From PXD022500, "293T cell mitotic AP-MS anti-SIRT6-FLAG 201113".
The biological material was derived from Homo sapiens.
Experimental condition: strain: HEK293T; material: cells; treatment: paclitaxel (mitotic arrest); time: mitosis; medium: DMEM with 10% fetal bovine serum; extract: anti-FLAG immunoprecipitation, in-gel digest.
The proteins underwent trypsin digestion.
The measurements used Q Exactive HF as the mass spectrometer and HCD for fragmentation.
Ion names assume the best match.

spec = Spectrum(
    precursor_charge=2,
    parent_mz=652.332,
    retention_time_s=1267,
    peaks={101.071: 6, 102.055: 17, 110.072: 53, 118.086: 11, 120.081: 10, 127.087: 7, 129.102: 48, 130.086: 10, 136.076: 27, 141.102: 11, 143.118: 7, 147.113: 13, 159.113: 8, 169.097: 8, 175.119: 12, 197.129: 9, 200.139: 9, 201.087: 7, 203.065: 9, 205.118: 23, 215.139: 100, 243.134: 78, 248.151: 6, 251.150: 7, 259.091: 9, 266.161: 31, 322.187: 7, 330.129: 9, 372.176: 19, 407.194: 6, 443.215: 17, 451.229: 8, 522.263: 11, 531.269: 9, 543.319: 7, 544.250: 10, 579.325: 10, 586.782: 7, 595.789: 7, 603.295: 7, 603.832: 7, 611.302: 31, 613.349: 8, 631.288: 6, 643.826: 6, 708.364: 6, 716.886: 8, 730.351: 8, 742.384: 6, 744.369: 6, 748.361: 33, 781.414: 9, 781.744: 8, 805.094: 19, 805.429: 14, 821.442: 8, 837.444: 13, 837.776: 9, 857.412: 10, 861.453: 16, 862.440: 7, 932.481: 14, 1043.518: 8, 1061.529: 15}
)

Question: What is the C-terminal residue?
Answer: Valine, V.

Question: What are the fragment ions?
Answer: 118.09 = y1 +V, 205.12 = y2 +S, 611.30 = y5 +KYD, 748.36 = y6 +H, 861.45 = y7 +L, 932.48 = y8 +A, 1061.53 = y9 +E, 531.27 = y9++, 595.79 = y10++ +E, 243.13 = b2 +LE, 372.18 = b3 +E, 443.22 = b4 +A, 821.44 = b7 +LHK, 730.35 = y6-H2O, 1043.52 = y9-H2O, 522.26 = y9-H2O++, 586.78 = y10-H2O++, 215.14 = a2, 201.09 = EA internal, 203.07 = DS internal, 251.15 = LH internal, 259.09 = EE internal, 266.16 = HK internal, 322.19 = ALH internal, 330.13 = EEA internal, 407.19 = KYD internal, 451.23 = EALH internal, 544.25 = HKYD internal, 102.06 = E immonium, 110.07 = H immonium, 136.08 = Y immonium

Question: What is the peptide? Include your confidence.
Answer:
- LEEALHKYDSV (99%)

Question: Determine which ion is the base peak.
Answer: The peak at m/z 215.139 is the ion a2, which here means the first 2 residues (LE), charge 1+, minus CO.

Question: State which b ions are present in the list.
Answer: b2, b3, b4 and b7.

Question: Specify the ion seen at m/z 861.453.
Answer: Ion: y7. m/z: 861.453. Corresponds to the last 7 residues (LHKYDSV), charge 1+.

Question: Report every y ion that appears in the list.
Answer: y1, y2, y5, y6, y7, y8, y9 and y10.